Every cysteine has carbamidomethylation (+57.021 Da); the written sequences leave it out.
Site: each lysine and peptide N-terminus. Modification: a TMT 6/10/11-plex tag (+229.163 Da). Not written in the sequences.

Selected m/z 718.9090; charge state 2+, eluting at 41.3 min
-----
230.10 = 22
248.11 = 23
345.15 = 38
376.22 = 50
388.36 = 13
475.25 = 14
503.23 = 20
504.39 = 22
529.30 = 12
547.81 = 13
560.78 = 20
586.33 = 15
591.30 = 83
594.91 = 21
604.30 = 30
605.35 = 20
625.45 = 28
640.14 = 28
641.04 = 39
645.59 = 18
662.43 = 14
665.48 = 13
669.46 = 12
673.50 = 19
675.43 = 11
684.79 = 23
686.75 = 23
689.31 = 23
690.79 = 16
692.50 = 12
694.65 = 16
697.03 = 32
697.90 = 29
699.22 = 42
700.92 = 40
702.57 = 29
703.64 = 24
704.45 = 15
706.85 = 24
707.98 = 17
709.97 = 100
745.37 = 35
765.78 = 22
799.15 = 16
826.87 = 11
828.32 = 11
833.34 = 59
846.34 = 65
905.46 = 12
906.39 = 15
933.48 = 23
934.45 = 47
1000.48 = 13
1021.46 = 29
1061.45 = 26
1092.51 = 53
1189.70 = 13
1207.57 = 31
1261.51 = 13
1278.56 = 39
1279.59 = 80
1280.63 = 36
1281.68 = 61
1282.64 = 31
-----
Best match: DASTLQ(deam)SQK
Probability: 98%
Modifications: deamidation on Q6
Matched intensity: 38%
Backbone bonds with an ion: 7 of 8
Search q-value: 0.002
Protein match: High mobility group nucleosome-binding domain-containing protein 4 (HMGN4, O00479)
Residues: 74-82
Taxon: Homo sapiens
Neutral mass: 1435.803 Da
Order not fixed by the main ion series: L5-Q6
Ion assignments:
-----
230.10 = 22 = n/a
248.11 = 23 = n/a
345.15 = 38 = b(1)
376.22 = 50 = y(1)
388.36 = 13 = n/a
475.25 = 14 = a(3)
503.23 = 20 = b(3)
504.39 = 22 = y(2)
529.30 = 12 = n/a
547.81 = 13 = n/a
560.78 = 20 = n/a
586.33 = 15 = n/a
591.30 = 83 = y(3)
594.91 = 21 = n/a
604.30 = 30 = b(4)
605.35 = 20 = n/a
625.45 = 28 = n/a
640.14 = 28 = n/a
641.04 = 39 = n/a
645.59 = 18 = n/a
662.43 = 14 = n/a
665.48 = 13 = n/a
669.46 = 12 = n/a
673.50 = 19 = n/a
675.43 = 11 = n/a
684.79 = 23 = n/a
686.75 = 23 = n/a
689.31 = 23 = a(5)
690.79 = 16 = n/a
692.50 = 12 = n/a
694.65 = 16 = n/a
697.03 = 32 = n/a
697.90 = 29 = n/a
699.22 = 42 = n/a
700.92 = 40 = n/a
702.57 = 29 = n/a
703.64 = 24 = n/a
704.45 = 15 = n/a
706.85 = 24 = n/a
707.98 = 17 = n/a
709.97 = 100 = parent-H2O++
745.37 = 35 = n/a
765.78 = 22 = n/a
799.15 = 16 = n/a
826.87 = 11 = n/a
828.32 = 11 = b(6)-H2O
833.34 = 59 = y(5)
846.34 = 65 = b(6)
905.46 = 12 = n/a
906.39 = 15 = n/a
933.48 = 23 = b(7)
934.45 = 47 = y(6)
1000.48 = 13 = n/a
1021.46 = 29 = y(7)
1061.45 = 26 = b(8)
1092.51 = 53 = y(8)
1189.70 = 13 = n/a
1207.57 = 31 = n/a
1261.51 = 13 = n/a
1278.56 = 39 = n/a
1279.59 = 80 = n/a
1280.63 = 36 = n/a
1281.68 = 61 = n/a
1282.64 = 31 = n/a
-----

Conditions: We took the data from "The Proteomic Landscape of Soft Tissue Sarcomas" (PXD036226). Species of origin: Homo sapiens. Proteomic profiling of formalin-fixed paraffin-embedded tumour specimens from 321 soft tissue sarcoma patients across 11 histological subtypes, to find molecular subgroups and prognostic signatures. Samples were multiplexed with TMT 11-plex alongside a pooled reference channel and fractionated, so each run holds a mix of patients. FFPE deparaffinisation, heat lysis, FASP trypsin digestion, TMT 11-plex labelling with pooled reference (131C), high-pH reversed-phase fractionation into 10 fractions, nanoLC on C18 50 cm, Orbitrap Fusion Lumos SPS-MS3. Experimental condition: material: formalin-fixed paraffin-embedded tumour tissue; clinical group: soft tissue sarcoma; mixed: 10 sarcoma patient samples plus pooled reference; fraction: high-pH fraction 05. Proteolysis: trypsin. Acquired on Orbitrap Fusion Lumos with CID. Fragment tolerance: 0.5 m/z.